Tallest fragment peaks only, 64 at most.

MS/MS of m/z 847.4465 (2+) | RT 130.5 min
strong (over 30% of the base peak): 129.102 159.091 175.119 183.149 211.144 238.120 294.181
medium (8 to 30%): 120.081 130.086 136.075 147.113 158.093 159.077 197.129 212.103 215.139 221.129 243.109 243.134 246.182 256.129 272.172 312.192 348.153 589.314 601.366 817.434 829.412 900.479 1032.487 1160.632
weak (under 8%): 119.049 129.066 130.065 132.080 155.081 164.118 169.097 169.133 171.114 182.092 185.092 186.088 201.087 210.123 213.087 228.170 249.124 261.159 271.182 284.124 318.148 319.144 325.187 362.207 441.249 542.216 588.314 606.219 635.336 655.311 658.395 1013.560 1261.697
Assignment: GTPITFLM(ox)TDNQIVK
Chance of being right: 90%
PTMs: oxidation on M8 | Theoretical neutral mass: 1692.8757 Da | Error: +1.6 ppm | Share of listed intensity explained: 27% | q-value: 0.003 | Measured neutral mass: 1692.878 Da | Residues whose order the peaks leave open: G1-T2, I4-M8, T9-D10, N11-I13
Assignments: 120.081 is imm(F) | 129.102 is y(1)-H2O | 130.086 is y(1)-NH3 | 147.113 is y(1) | 159.077 is b(2) | 228.170 is y(2)-H2O | 238.120 is b(3)-H2O | 246.182 is y(2) | 256.129 is b(3) | 601.366 is y(5) | 817.434 is y(7) | 900.479 is y(8)-CH4SO | 1013.560 is y(9)-CH4SO | 1160.632 is y(10)-CH4SO

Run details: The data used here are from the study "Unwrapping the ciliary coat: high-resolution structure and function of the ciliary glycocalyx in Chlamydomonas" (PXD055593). Sampled organism(s): Chlamydomonas reinhardtii. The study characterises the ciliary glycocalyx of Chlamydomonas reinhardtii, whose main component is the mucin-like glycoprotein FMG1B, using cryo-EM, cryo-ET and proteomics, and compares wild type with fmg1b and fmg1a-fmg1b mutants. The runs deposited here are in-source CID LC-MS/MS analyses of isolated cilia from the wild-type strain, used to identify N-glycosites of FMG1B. Experimental condition: strain: M32; genotype: wild type; material: isolated cilia. Enzyme: trypsin. The instrument was Q Exactive HF, and the fragmentation method was HCD.